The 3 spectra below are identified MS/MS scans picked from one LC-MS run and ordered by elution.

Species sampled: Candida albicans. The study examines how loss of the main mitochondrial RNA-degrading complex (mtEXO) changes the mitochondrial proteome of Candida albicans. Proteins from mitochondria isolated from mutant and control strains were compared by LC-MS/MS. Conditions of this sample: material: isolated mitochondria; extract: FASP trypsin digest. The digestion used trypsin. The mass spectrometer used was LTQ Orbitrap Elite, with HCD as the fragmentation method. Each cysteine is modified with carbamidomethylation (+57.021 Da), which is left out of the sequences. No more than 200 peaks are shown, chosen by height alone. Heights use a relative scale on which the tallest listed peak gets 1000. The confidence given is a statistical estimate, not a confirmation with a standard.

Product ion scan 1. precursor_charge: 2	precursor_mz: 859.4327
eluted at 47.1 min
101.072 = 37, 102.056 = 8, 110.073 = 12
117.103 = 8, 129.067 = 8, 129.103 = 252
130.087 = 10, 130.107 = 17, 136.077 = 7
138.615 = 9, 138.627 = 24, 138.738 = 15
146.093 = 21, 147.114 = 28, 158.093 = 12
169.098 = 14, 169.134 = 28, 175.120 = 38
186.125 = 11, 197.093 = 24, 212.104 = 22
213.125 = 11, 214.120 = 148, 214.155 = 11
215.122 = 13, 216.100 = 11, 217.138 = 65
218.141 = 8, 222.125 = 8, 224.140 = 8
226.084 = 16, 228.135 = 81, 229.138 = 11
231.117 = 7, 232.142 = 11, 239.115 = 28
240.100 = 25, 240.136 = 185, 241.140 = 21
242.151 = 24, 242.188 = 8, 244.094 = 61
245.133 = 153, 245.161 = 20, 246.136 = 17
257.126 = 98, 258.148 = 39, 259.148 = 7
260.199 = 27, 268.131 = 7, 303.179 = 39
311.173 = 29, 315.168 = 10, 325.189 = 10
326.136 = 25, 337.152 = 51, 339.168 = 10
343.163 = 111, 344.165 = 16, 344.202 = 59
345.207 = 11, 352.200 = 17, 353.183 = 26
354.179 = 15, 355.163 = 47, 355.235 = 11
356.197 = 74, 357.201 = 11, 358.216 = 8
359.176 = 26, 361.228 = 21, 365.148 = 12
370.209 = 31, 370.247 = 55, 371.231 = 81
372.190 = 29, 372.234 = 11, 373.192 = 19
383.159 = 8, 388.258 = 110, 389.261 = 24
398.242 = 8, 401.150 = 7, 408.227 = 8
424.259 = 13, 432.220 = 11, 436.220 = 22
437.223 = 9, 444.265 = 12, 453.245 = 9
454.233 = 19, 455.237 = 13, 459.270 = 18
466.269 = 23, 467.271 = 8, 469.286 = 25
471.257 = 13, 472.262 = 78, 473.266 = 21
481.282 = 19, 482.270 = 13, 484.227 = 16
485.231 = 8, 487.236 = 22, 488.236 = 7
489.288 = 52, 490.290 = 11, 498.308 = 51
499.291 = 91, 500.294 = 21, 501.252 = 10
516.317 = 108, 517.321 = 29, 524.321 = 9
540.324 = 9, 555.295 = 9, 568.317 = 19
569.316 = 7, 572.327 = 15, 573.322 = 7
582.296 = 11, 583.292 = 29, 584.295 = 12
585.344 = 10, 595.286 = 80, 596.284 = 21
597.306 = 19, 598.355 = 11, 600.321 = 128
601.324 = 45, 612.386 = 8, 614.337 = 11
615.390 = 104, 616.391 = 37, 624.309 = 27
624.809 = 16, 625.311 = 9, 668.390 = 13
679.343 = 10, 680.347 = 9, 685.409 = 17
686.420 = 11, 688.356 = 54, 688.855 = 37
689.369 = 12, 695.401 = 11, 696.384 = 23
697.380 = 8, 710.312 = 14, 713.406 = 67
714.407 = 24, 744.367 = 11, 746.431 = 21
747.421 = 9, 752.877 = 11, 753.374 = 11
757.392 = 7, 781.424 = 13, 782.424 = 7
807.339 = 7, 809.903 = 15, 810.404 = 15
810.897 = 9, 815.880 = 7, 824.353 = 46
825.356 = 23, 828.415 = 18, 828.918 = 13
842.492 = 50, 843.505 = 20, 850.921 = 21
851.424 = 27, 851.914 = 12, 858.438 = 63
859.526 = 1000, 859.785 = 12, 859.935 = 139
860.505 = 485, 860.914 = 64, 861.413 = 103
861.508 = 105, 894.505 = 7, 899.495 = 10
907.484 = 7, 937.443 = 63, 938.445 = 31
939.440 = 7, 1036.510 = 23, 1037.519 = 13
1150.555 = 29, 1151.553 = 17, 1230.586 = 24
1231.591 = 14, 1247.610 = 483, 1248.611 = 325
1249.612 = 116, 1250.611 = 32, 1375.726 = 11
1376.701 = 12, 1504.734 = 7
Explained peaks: Imm-E at 102.056 | Imm-Y at 136.077 | y1-NH3 at 158.093 | y1 at 175.120 | a2 at 186.125 | b2-NH3 at 197.093 | b2 at 214.120 | b2 isotope at 215.122 | y2 at 232.142 | y3 at 303.179 | PNV internal at 311.173 | a3 at 315.168 | b3-NH3 at 326.136 | b3 at 343.163 | b3 isotope at 344.165 | NEK-H2O internal at 354.179 | NEK internal at 372.190 | PNVI internal at 424.259 | y4 at 432.220 | b4-H2O at 453.245 | b4-NH3 at 454.233 | b4 at 471.257 | b5 at 568.317 | b5 isotope at 569.316 | y5 at 595.286 | y5 isotope at 596.284 | y11^2+ at 624.309 | y11^2+ isotope at 624.809 | y11^2+ 2nd isotope at 625.311 | y12^2+ at 688.356 | y12^2+ isotope at 688.855 | y6 at 710.312 | y13-NH3^2+ at 744.367 | y13^2+ at 752.877 | y13^2+ isotope at 753.374 | b7 at 781.424 | b7 isotope at 782.424 | y14^2+ at 809.903 | y14^2+ isotope at 810.404 | y7 at 824.353 | y7 isotope at 825.356 | parent-NH3^2+ at 850.921 | parent-NH3^2+ isotope at 851.424 | b8 at 894.505 | y8 at 937.443 | y8 isotope at 938.445 | y9 at 1036.510 | y9 isotope at 1037.519 | y10 at 1150.555 | y10 isotope at 1151.553 | y11-NH3 at 1230.586 | y11-NH3 isotope at 1231.591 | y11 at 1247.610 | y11 isotope at 1248.611 | y11 2nd isotope at 1249.612 | y11 3rd isotope at 1250.611 | y13 at 1504.734
Proposed sequence: VNEKPNVINDYEAGR (99%)

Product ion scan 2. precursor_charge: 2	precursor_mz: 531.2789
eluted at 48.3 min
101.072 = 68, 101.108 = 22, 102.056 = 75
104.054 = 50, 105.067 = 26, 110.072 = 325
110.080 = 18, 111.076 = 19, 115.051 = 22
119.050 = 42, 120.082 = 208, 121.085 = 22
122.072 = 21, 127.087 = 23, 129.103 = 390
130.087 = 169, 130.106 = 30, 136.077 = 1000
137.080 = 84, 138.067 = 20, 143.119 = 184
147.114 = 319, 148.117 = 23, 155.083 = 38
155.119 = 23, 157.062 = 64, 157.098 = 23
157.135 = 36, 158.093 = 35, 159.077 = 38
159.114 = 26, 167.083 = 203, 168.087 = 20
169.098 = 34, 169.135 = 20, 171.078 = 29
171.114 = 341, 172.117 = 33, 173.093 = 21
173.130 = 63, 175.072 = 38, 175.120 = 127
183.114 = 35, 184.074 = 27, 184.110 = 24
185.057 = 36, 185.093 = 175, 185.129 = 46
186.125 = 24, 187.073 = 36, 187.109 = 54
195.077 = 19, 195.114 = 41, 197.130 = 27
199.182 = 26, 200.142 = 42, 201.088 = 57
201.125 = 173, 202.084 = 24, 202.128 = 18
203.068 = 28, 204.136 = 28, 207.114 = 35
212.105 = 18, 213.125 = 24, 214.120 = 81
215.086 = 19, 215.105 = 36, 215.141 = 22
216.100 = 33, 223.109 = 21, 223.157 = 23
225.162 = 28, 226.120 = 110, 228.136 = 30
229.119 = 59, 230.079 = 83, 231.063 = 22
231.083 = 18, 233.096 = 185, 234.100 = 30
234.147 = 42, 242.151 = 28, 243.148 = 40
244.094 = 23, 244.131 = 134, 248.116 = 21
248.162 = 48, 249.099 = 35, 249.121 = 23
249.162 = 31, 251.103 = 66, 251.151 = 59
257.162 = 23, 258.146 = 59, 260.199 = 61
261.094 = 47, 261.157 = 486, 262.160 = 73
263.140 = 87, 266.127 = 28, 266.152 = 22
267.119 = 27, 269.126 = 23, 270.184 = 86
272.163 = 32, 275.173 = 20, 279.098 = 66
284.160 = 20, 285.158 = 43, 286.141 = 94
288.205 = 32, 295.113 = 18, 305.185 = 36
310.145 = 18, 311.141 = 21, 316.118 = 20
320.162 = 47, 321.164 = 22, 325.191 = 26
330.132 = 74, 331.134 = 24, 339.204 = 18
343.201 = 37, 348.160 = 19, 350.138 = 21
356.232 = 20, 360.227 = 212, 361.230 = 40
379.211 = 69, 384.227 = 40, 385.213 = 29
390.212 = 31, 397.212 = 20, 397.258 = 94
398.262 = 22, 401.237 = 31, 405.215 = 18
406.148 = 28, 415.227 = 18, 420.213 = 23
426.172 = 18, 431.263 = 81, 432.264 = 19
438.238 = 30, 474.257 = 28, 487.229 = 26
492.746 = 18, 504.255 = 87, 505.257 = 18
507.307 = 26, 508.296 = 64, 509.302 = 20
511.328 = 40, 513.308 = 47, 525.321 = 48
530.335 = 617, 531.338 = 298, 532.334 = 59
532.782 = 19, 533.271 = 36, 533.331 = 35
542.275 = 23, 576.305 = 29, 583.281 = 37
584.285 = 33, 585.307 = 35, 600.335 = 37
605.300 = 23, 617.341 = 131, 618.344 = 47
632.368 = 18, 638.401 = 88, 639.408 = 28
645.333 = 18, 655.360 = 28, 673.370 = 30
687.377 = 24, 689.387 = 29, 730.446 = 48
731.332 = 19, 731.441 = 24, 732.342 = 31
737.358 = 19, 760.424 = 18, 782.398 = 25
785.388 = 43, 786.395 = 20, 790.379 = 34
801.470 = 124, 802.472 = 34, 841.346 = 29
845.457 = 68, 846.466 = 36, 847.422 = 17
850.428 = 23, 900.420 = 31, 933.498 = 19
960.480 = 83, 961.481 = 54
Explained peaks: Imm-Q at 101.072 | Imm-K at 101.108 | a1 at 102.056 | Imm-M at 104.054 | Imm-H at 110.072 | Imm-H isotope at 111.076 | y1-H2O at 129.103 | y1-NH3 at 130.087 | y1-H2O isotope at 130.106 | Imm-Y at 136.077 | Imm-Y isotope at 137.080 | y1 at 147.114 | y1 isotope at 148.117 | a2 at 233.096 | a2 isotope at 234.100 | y2 at 260.199 | b2 at 261.094 | LQH internal at 379.211 | y3 at 397.258 | y3 isotope at 398.262 | y6^2+ at 401.237 | YLQ internal at 405.215 | b3-H2O at 406.148 | y4-H2O at 507.307 | y4-NH3 at 508.296 | y4-NH3 isotope at 509.302 | y4 at 525.321 | YLQH internal at 542.275 | y5 at 638.401 | y5 isotope at 639.408 | y6 at 801.470 | y6 isotope at 802.472
Proposed sequence: EMYLQHLK (99%)

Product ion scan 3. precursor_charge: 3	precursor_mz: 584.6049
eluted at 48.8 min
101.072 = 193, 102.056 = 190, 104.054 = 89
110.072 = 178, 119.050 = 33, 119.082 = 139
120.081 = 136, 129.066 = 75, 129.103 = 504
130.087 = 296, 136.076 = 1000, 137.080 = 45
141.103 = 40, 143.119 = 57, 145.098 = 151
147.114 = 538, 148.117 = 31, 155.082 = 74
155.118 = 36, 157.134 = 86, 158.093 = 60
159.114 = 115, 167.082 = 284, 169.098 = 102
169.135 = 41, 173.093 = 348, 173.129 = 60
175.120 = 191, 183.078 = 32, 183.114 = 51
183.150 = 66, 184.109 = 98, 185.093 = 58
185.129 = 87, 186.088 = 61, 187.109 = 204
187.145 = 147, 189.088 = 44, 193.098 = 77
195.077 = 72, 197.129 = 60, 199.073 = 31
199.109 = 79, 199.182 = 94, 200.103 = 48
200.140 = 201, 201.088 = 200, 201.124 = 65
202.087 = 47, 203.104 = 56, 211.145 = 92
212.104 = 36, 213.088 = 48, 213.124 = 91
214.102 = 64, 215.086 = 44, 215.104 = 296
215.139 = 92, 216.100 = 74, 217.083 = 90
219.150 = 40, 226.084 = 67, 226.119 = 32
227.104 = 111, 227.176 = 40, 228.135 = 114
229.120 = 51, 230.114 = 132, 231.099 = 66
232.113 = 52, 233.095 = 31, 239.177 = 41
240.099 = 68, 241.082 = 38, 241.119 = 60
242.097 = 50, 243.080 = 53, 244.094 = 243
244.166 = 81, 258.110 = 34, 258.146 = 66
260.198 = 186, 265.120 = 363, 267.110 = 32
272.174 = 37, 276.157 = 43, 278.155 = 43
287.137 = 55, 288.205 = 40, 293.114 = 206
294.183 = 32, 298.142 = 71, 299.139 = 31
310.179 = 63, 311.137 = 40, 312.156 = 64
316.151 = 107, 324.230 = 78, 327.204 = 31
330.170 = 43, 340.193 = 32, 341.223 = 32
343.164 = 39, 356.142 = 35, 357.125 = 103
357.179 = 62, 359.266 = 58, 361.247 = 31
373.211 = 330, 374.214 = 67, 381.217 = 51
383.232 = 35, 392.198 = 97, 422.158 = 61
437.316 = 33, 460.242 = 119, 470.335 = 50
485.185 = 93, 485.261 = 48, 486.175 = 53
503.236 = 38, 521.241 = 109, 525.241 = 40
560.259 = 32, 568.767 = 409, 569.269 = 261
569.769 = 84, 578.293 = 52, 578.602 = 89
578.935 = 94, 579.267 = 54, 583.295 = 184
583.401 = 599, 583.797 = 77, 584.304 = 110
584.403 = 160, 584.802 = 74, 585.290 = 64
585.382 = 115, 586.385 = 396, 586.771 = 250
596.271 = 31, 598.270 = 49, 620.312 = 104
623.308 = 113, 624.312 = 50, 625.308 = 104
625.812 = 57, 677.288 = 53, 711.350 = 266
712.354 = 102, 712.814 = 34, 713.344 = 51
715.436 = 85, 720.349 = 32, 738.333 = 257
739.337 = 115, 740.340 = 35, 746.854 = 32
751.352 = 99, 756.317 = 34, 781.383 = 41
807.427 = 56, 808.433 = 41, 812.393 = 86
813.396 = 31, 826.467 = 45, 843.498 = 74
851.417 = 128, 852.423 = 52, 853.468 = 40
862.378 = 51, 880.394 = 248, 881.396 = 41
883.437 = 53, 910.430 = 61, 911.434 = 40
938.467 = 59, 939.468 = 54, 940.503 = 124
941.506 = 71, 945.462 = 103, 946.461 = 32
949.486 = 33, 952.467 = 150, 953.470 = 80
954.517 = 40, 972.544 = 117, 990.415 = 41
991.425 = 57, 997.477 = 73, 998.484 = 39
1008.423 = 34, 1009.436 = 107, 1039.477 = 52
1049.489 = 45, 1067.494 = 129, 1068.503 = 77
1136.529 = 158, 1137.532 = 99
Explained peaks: a1 at 101.072 | Imm-E at 102.056 | Imm-M at 104.054 | y1-H2O at 129.103 | y1-NH3 at 130.087 | Imm-Y at 136.076 | Imm-Y isotope at 137.080 | y1 at 147.114 | y1 isotope at 148.117 | a2 at 232.113 | b2-H2O at 242.097 | b2-NH3 at 243.080 | y2 at 310.179 | b3-H2O at 356.142 | b3-NH3 at 357.125 | NEL internal at 357.179 | y3 at 381.217 | b4-H2O at 485.185 | y9-NH3^2+ at 560.259 | y9^2+ at 568.767 | y9^2+ isotope at 569.269 | y9^2+ 2nd isotope at 569.769 | parent-H2O^3+ at 578.602 | parent-H2O^3+ isotope at 578.935 | parent-H2O^3+ 2nd isotope at 579.267 | b5-H2O at 598.270 | y10^2+ at 625.308 | y10^2+ isotope at 625.812 | b11-H2O^2+ at 677.288 | b12-H2O^2+ at 712.814 | y12-NH3^2+ at 738.333 | y12^2+ at 746.854 | PEEERD internal at 756.317 | y6 at 781.383 | y7 at 910.430 | y7 isotope at 911.434 | y8 at 1039.477 | y9 at 1136.529 | y9 isotope at 1137.532
Proposed sequence: QMNELPEEERDAYK (90%)
Likely co-fragmented peptide: VDTLDYSPEK, 2+, precursor 583.79. Ions: b2 at 215.104 | y2 at 276.157 | b3 at 316.151 | y3 at 373.211 | y4 at 460.242 | y5 at 623.308 | y7 at 851.417 | y8 at 952.467 | y9 at 1067.494